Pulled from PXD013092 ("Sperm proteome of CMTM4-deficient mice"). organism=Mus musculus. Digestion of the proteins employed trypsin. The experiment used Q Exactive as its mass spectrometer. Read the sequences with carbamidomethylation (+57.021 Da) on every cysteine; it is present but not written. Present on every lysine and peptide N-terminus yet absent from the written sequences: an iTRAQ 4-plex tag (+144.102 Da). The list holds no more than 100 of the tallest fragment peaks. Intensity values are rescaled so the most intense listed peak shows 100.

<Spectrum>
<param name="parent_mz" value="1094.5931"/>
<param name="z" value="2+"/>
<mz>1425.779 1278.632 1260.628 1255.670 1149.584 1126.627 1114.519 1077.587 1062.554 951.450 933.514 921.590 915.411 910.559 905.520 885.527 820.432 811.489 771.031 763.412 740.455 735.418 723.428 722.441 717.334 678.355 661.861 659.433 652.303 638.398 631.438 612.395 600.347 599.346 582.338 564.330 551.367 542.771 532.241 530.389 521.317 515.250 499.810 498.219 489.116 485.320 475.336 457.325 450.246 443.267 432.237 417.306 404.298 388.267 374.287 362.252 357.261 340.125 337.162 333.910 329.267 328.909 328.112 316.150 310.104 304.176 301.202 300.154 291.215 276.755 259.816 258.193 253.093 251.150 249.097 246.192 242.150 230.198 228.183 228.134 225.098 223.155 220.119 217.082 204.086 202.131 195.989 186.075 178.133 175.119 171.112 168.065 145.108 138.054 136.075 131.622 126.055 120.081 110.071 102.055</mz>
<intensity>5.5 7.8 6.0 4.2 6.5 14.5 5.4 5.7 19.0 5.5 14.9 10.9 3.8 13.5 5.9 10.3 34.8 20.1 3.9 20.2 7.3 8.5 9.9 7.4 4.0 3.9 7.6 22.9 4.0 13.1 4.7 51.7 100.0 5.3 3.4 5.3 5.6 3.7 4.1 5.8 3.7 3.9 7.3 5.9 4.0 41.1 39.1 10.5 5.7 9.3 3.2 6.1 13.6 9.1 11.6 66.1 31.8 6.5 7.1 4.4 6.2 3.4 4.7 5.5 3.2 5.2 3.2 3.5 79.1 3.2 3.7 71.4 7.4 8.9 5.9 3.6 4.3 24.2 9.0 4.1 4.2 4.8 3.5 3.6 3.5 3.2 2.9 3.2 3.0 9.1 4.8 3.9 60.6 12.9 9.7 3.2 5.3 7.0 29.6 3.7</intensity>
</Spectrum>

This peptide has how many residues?
17 residues.

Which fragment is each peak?
| m/z | ion |
|---|---|
| 291.215 | y1 |
| 362.252 | y2 |
| 475.336 | y3 |
| 612.395 | y4 |
| 740.455 | y5 |
| 811.489 | y6 |
| 910.559 | y7 |
| 1126.627 | y9 |
| 1255.670 | y10 |
| 1425.779 | y12 |
| 258.193 | b1 |
| 357.261 | b2 |
| 485.320 | b3 |
| 600.347 | b4 |
| 763.412 | b5 |
| 820.432 | b6 |
| 933.514 | b7 |
| 1062.554 | b8 |
| 1149.584 | b9 |
| 1278.632 | b10 |
| 723.428 | y5-NH3 |
| 582.338 | b4-H2O |
| 1260.628 | b10-H2O |
| 230.198 | a1 |
| 329.267 | a2 |
| 457.325 | a3 |
| 735.418 | a5 |
| 905.520 | a7 |
| 171.112 | int(GL) |
| 217.082 | int(ES) |
| 223.155 | int(HL-CO) |
| 228.134 | int(VQ) |
| 251.150 | int(HL) |
| 300.154 | int(GLE) |
| 316.150 | int(SEV) |
| 337.162 | int(AQH) |
| 450.246 | int(AQHL) |
| 102.055 | immonium E |
| 110.071 | immonium H |
| 136.075 | immonium Y |
| 145.108 | tag ion |

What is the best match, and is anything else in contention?
LVQDYGLESEVAQHLAK (99%)

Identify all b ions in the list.
b1, b2, b3, b4, b5, b6, b7, b8, b9 and b10.